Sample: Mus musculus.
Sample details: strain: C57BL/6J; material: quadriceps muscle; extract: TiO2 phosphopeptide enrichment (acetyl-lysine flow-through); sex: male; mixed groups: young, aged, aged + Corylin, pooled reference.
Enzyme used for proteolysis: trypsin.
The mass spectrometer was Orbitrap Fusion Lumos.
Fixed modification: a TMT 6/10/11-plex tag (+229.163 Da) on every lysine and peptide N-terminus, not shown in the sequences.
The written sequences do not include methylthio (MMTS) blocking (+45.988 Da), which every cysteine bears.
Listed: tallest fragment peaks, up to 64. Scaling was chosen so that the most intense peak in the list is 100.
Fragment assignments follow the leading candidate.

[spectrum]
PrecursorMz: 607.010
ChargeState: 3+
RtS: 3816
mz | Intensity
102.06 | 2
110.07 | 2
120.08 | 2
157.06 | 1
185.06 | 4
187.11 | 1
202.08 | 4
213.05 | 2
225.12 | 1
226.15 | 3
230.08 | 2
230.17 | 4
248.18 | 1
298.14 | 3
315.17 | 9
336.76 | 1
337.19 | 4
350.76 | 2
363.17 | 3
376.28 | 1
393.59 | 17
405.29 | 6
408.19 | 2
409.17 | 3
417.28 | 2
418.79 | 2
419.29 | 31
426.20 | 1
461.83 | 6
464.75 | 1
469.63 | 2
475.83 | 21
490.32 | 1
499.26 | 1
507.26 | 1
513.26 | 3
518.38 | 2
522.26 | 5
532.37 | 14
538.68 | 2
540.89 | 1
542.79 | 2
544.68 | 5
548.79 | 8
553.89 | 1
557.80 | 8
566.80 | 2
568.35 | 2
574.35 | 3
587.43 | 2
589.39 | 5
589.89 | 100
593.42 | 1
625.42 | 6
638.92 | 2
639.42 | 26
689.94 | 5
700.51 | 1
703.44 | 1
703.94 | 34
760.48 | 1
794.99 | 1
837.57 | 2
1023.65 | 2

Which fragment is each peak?
587.43: b1 +K, 700.51: b2 +L, 350.76: b2^2+, 837.57: b3 +H, 419.29: b3^2+, 475.83: b4^2+ +I, 532.37: b5^2+ +I, 589.89: b6^2+ +D, 639.42: b7^2+ +V, 574.35: precursor-98^3+, 110.07: imm(H), 230.17: whole tag

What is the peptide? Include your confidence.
{"KLHIIDVQLS(ph)D": "99%"}

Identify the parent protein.
Titin (Ttn, A2ASS6), residues 12963 to 12973.

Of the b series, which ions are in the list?
b1, b2, b3, b4, b5, b6 and b7.

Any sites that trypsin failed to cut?
Uncut after K1; total 1.